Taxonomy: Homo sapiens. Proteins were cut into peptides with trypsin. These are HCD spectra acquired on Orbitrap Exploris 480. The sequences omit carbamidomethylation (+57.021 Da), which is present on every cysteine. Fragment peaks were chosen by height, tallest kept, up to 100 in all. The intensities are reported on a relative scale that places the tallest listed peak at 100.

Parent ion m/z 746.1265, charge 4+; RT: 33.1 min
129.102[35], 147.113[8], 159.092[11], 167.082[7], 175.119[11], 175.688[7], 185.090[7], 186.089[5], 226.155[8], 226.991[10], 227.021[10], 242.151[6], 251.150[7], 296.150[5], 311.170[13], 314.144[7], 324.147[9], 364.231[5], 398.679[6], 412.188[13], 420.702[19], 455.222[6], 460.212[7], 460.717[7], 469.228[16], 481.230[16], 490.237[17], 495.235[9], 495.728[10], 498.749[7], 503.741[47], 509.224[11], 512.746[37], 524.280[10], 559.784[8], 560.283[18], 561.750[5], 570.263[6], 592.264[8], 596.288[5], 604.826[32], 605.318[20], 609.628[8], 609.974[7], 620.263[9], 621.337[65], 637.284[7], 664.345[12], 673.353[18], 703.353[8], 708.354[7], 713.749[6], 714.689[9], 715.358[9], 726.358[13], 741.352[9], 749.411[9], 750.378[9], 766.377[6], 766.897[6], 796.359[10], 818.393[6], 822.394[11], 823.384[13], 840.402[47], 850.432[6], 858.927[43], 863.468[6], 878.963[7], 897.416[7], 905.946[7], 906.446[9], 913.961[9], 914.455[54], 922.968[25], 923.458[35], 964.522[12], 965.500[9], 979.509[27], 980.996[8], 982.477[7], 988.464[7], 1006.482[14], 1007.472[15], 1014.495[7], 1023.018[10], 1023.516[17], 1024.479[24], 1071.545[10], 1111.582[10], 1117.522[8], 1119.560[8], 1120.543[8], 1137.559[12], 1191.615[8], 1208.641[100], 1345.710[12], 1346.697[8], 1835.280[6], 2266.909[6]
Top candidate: KPFHTDNPSIQGQWHPFTNKPTTFR
Certainty: 0.99
Monoisotopic mass: 2980.4733 Da
Error: +1.2 ppm
Explained intensity: 68%
Backbone bonds with an ion: 15 of 24
Source protein: Large ribosomal subunit protein mL43 (MRPL43, Q8N983)
Residues: 117-141
Protein's organism: Homo sapiens
Measured neutral mass: 2980.477 Da
Order not shown by the fragments: K1-P2, F3-D6, G12-W14, N19-K20, T22-F24
Annotation:
m/z 159.09: imm(W)
m/z 167.08: PS-H2O internal
m/z 175.12: y1
m/z 185.09: PS internal
m/z 186.09: QG internal
m/z 226.16: b2
m/z 242.15: IQ internal
m/z 296.15: WH-CO internal
m/z 311.17: y5++
m/z 314.14: QGQ internal
m/z 324.15: WH internal
m/z 412.19: b7-NH3++
m/z 420.70: b7++
m/z 460.72: b8-NH3++
m/z 469.23: b8++
m/z 503.74: b9-H2O++
m/z 509.22: GQWH internal
m/z 512.75: b9++
m/z 524.28: y4
m/z 560.28: b10-H2O++
m/z 604.83: y10++
m/z 621.34: y5
m/z 664.35: y11-H2O++
m/z 673.35: y11++
m/z 708.35: b6-H2O
m/z 714.69: y18+++
m/z 726.36: b6
m/z 822.39: b7-H2O
m/z 823.38: b7-NH3
m/z 840.40: b7
m/z 850.43: y14-NH3++
m/z 858.93: y14++
m/z 863.47: y7
m/z 913.96: y15-H2O++
m/z 914.46: y15-NH3++
m/z 922.97: y15++
m/z 964.52: y8
m/z 979.51: y16++
m/z 1006.48: b9-H2O
m/z 1007.47: b9-NH3
m/z 1014.50: y17-NH3++
m/z 1023.02: y17++
m/z 1023.52: y17++ M+1
m/z 1024.48: b9
m/z 1071.55: y18++
m/z 1111.58: y9
m/z 1119.56: b10-H2O
m/z 1120.54: b10-NH3
m/z 1137.56: b10
m/z 1191.62: y10-NH3
m/z 1208.64: y10
m/z 1345.71: y11